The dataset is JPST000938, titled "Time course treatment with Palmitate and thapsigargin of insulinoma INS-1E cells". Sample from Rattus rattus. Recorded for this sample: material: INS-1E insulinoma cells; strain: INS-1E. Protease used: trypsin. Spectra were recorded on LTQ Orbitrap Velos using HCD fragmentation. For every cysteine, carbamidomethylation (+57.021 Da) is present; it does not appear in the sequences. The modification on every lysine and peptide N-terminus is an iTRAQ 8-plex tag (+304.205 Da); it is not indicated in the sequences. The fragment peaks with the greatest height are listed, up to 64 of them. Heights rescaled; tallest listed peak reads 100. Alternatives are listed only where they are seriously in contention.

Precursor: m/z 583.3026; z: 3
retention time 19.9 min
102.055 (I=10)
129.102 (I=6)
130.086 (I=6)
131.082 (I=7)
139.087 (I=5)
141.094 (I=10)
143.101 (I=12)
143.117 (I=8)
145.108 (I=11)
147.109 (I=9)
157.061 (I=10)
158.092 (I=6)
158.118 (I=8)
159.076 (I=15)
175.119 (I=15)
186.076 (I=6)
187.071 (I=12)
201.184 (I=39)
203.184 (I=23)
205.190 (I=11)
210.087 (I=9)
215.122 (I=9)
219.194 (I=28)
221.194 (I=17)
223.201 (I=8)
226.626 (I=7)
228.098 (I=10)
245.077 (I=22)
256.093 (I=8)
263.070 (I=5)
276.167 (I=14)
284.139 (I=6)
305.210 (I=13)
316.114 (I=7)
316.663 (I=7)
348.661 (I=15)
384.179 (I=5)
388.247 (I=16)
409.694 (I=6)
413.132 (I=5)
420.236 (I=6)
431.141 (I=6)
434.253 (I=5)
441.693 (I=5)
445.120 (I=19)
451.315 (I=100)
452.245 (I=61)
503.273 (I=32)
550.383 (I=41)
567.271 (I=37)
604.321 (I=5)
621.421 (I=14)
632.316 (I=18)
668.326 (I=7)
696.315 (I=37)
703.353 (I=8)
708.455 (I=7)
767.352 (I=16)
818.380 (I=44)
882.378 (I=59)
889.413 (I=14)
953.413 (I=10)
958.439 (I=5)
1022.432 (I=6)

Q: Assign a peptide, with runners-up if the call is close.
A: M(ox)DEADASSAVK
Confidence: 0.99

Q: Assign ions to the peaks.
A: 102.055: Imm-E, 305.210: tag ion, 316.114: int(DEA), 431.141: int(DEAD), 451.315: y1, 452.245: b1, 503.273: b2-64, 550.383: y2, 567.271: b2, 621.421: y3, 632.316: b3-64, 696.315: b3, 703.353: b4-64, 708.455: y4, 767.352: b4, 818.380: b5-64, 882.378: b5, 889.413: b6-64, 953.413: b6, 1022.432: b7-18

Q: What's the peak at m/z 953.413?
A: m/z 953.413: b6, the first 6 residues (MDEADA), charge 1+.

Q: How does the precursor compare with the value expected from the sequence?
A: Taking 583.3046 as the calculated m/z, the error equals -3.4 ppm.

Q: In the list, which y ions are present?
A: y1, y2, y3 and y4.